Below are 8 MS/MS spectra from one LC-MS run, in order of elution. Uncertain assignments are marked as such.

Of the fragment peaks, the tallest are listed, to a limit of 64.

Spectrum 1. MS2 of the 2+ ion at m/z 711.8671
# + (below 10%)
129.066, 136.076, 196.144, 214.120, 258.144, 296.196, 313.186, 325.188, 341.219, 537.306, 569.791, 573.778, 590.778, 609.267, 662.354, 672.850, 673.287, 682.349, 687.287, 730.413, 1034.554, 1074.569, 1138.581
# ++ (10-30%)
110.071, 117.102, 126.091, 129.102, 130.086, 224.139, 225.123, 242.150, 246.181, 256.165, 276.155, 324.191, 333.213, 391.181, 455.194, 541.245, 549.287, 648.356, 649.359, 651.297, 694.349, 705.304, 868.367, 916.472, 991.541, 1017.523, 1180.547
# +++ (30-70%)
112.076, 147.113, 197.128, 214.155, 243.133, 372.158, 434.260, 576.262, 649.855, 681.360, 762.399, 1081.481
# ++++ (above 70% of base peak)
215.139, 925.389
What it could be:
* QLM[Oxidation]TK[Acetyl]NVDTSVK via the M+1 peak	highly likely
PTMs: oxidation on M3 and acetylation on K5
Calculated mass: 1420.7232 Da
Bond coverage: 8 of 11
Protein: Membrane protein insertase YidC (yidC, O54569)
Neutral mass: 1421.720 Da (M+1 peak)
Marked peaks: 126.091 immonium K(ac)-NH3; 129.102 y1-H2O; 130.086 y1-NH3; 147.113 y1; 214.155 a2; 224.139 b2-H2O; 225.123 b2-NH3; 242.150 b2; 246.181 y2; 325.188 b3-CH4SO; 333.213 y3; 372.158 b3-NH3; 434.260 y4; 549.287 y5; 648.356 y6; 649.359 y6 isotope; 762.399 y7

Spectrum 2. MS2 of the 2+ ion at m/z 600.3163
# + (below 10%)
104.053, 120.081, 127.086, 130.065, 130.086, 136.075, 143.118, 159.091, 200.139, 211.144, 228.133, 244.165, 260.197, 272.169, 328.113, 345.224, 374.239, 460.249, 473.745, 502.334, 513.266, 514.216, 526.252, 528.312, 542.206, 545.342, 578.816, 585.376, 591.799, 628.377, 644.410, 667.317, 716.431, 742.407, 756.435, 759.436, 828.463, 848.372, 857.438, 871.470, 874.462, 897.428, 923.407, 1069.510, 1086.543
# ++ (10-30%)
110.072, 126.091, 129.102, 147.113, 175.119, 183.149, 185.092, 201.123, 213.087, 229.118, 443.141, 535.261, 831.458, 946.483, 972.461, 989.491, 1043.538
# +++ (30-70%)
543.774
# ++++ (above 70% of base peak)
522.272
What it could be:
* IPDDDVK[Carbamyl]NLK	highly likely
PTMs: carbamylation on K7
Calculated mass: 1198.6194 Da
Bond coverage: 9 of 9
Protein: Acyl carrier protein (acpP, Q7AKN8)
Neutral mass: 1198.618 Da
Marked peaks: 129.102 y1-H2O; 130.086 y1-NH3; 147.113 y1; 183.149 a2; 211.144 b2; 260.197 y2; 328.113 int PDD; 374.239 y3; 443.141 int PDDD; 528.312 y4-NH3; 535.261 y9-NH3²⁺; 542.206 int PDDDV; 543.774 y9²⁺; 545.342 y4; 591.799 prec-NH3²⁺; 644.410 y5; 742.407 y6-NH3; 759.436 y6; 857.438 y7-NH3; 874.462 y7; 923.407 b8-NH3; 972.461 y8-NH3; 989.491 y8; 1069.510 y9-NH3; 1086.543 y9

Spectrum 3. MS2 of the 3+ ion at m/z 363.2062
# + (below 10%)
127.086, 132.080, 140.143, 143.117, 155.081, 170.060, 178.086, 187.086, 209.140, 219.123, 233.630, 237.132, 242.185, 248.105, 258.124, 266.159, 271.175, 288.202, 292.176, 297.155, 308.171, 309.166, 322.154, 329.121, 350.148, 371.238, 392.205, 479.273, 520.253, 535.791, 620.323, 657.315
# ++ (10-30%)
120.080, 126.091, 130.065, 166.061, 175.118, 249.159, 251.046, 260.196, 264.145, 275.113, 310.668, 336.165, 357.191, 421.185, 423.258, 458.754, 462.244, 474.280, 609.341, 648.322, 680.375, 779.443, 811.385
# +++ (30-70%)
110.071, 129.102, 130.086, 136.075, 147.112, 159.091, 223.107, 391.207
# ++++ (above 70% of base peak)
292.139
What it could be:
* [Carbamyl]-KHVAWYLK	about even
* K[Carbamyl]HVAWYLK	about even
The peaks do not settle the modification site.
Protein: DUS-like FMN-binding domain-containing protein (SCO2497, Q9RDC6)
Neutral mass: 1086.597 Da
Marked peaks (best match): 110.071 immonium H; 129.102 y1-H2O; 130.086 y1-NH3; 136.075 immonium Y; 147.112 y1; 159.091 immonium W; 209.140 int HV-CO; 237.132 int HV; 242.185 y2-H2O; 258.124 int AW; 260.196 y2; 292.139 b2-NH3; 308.171 int HVA; 309.166 b2; 322.154 int WY-CO; 350.148 int WY; 357.191 int VAW; 391.207 b3-NH3; 421.185 int AWY; 423.258 y3; 458.754 y7²⁺; 462.244 b4-NH3; 479.273 b4; 520.253 int VAWY; 609.341 y4; 648.322 b5-NH3; 680.375 y5; 779.443 y6; 811.385 b6-NH3

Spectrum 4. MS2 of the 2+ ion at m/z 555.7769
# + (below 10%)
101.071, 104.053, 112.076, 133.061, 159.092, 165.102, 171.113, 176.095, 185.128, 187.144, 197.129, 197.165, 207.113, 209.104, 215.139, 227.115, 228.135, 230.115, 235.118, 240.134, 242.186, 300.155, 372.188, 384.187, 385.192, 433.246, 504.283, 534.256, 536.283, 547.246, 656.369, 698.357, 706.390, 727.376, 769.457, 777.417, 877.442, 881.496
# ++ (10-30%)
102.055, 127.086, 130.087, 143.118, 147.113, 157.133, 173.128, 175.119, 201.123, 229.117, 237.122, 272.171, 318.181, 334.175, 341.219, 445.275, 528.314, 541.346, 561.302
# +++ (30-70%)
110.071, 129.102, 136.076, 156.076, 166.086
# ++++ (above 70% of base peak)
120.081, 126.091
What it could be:
* YK[Acetyl]VAGPSEAF	highly likely
PTMs: acetylation on K2
Calculated mass: 1109.5393 Da
Bond coverage: 6 of 9
Protein: Secreted protein (SCO3607, Q9XAJ5)
Neutral mass: 1109.539 Da
Cleavage: one end was not made by the enzyme
Marked peaks: 102.055 immonium E; 120.081 immonium F; 126.091 immonium K(ac)-NH3; 136.076 immonium Y; 143.118 immonium K(ac); 166.086 y1; 228.135 int VAG; 237.122 y2; 334.175 b2; 341.219 int K[Acetyl]VA; 433.246 b3; 504.283 b4; 561.302 b5; 727.376 b7-H2O

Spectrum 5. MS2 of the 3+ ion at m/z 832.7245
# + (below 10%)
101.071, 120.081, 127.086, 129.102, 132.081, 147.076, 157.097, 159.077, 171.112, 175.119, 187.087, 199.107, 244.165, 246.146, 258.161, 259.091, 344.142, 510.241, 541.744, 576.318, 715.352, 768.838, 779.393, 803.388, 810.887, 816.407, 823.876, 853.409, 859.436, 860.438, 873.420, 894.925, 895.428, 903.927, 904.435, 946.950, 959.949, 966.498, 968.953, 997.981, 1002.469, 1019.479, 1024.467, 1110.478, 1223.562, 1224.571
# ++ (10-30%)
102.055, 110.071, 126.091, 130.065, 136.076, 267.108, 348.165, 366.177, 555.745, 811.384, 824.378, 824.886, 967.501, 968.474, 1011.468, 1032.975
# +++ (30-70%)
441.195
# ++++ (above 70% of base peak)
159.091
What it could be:
* HEVPIWK[Carbamyl]HQTFSDGTEEWVGA	less likely
Neutral mass: 2495.152 Da
Marked peaks: 101.071 immonium Q; 102.055 immonium E; 110.071 immonium H; 120.081 immonium F; 129.102 int VG-CO; 147.076 y2; 157.097 int VG; 159.077 int GT; 159.091 immonium W; 246.146 y3; 259.091 int EE; 267.108 b2; 348.165 b3-H2O; 366.177 b3; 576.318 b5; 715.352 b11-NH3²⁺; 824.886 b13²⁺; 853.409 b14²⁺; 894.925 b15-H2O²⁺; 895.428 b15-NH3²⁺; 903.927 b15²⁺; 904.435 b15²⁺ isotope; 959.949 b16-NH3²⁺; 1024.467 b17-NH3²⁺; 1032.975 b17²⁺

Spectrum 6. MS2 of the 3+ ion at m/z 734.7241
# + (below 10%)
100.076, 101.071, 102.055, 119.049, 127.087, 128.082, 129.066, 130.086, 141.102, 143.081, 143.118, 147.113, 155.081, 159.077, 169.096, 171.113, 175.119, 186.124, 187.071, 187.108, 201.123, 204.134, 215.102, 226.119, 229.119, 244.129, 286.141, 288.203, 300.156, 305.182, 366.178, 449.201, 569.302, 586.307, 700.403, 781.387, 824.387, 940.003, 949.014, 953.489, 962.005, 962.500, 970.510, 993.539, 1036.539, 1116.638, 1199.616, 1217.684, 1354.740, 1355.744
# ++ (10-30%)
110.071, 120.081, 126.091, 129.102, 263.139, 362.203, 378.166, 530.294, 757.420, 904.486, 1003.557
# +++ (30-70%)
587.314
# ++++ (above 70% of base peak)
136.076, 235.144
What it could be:
* YVDAIDK[Carbamyl]HTIVFGIGPAGTGK	highly likely
PTMs: carbamylation on K7
Calculated mass: 2201.1481 Da
Bond coverage: 16 of 20
Protein: PhoH-like protein (SCO2532, Q9L2L5)
Neutral mass: 2201.150 Da
Marked peaks: 101.071 int AG-CO; 110.071 immonium H; 120.081 immonium F; 127.087 int GP-CO; 129.066 int AG; 129.102 y1-H2O; 130.086 y1-NH3; 136.076 immonium Y; 141.102 int PA-CO; 143.118 int GI-CO; 147.113 y1; 155.081 int GP; 159.077 int GT; 169.096 int PA; 171.113 int GI; 186.124 y2-H2O; 187.071 int DA; 187.108 y2-NH3; 201.123 int ID-CO; 204.134 y2; 215.102 int VD; 226.119 int GPA; 229.119 int ID; 235.144 a2; 263.139 b2; 286.141 int VDA; 300.156 int DAI; 305.182 y3; 362.203 y4; 378.166 b3; 449.201 b4; 530.294 y6; 569.302 y7-H2O; 587.314 y7; 700.403 y8; 757.420 y9; 904.486 y10; 962.005 y19-NH3²⁺; 962.500 y19-NH3²⁺ isotope; 970.510 y19²⁺; 1003.557 y11; 1116.638 y12; 1217.684 y13; 1354.740 y14; 1355.744 y14 isotope

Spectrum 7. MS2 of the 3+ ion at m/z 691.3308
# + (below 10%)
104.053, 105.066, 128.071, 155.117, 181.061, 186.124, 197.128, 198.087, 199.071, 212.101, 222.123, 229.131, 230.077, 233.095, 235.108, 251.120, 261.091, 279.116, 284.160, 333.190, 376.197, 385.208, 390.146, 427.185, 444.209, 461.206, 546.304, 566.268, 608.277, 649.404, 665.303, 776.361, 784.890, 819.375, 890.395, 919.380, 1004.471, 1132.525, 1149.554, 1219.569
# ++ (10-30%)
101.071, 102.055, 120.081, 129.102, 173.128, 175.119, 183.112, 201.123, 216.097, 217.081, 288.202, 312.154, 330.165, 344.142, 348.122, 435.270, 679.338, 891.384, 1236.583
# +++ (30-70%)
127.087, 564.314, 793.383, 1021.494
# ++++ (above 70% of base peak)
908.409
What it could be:
* LSEMFGK[Acetyl]SQIDNDEFLR via the M+1 peak	almost certain
PTMs: acetylation on K7
Calculated mass: 2069.9728 Da
Bond coverage: 14 of 16
Protein: Penicillin acylase (SCO3184, Q8CJX4)
Neutral mass: 2070.971 Da (M+1 peak)
Marked peaks: 101.071 immonium Q; 102.055 immonium E; 104.053 immonium M; 120.081 immonium F; 173.128 a2; 175.119 y1; 183.112 b2-H2O; 198.087 int SQ-H2O; 199.071 int SE-H2O; 201.123 b2; 216.097 int SQ; 217.081 int SE; 230.077 int DN; 233.095 int EM-CO; 251.120 int MF-CO; 261.091 int EM; 279.116 int MF; 288.202 y2; 312.154 b3-H2O; 330.165 b3; 348.122 int SEM; 435.270 y3; 444.209 int SQID; 461.206 b4; 546.304 y4-H2O; 564.314 y4; 608.277 b5; 679.338 y5; 776.361 y6-NH3; 793.383 y6; 890.395 y7-H2O; 891.384 y7-NH3; 908.409 y7; 1004.471 y8-NH3; 1021.494 y8; 1132.525 y9-NH3; 1149.554 y9; 1236.583 y10

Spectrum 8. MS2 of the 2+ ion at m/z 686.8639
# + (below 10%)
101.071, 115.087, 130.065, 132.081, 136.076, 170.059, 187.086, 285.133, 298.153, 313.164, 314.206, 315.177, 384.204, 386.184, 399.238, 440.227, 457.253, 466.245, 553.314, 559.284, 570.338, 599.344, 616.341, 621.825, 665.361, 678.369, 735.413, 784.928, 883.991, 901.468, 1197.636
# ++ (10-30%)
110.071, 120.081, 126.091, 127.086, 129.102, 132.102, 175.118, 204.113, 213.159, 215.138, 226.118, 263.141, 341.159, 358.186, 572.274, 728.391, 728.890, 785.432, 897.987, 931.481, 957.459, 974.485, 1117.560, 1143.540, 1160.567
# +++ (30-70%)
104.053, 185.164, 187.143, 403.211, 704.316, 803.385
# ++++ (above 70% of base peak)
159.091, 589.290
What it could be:
* LVWK[Carbamyl]VDWPMR	highly likely
PTMs: carbamylation on K4
Calculated mass: 1371.7122 Da
Bond coverage: 7 of 9
Protein: Lysine--tRNA ligase (lysS, Q9X895)
Neutral mass: 1371.713 Da
Marked peaks: 104.053 immonium M; 159.091 immonium W; 175.118 y1; 185.164 a2; 213.159 b2; 358.186 int WK[Carbamyl]; 384.204 b6-NH3²⁺; 386.184 y3-NH3; 399.238 b3; 403.211 y3; 457.253 int VWK[Carbamyl]; 553.314 b4-NH3; 570.338 b4; 589.290 y4; 704.316 y5; 803.385 y6; 957.459 y7-NH3; 974.485 y7; 1143.540 y8-NH3; 1160.567 y8

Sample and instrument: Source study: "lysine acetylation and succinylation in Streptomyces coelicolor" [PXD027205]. Taxonomy: Streptomyces coelicolor. The study maps lysine acetylation and succinylation in Streptomyces coelicolor and tests how deleting the sirtuin-type deacylases CobB1 and CobB2 changes them. Wild type was profiled for the acetylome, and wild type, ∆SccobB1 and ∆SccobB2 were quantified in three biological replicates after antibody enrichment of acetylated or succinylated peptides. Conditions of this sample: strain: M145; material: mycelium cells; medium: TSB with 50 mM glucose; time: log phase, 2 days. Digested with trypsin. Acquisition: HCD on Q Exactive HF-X.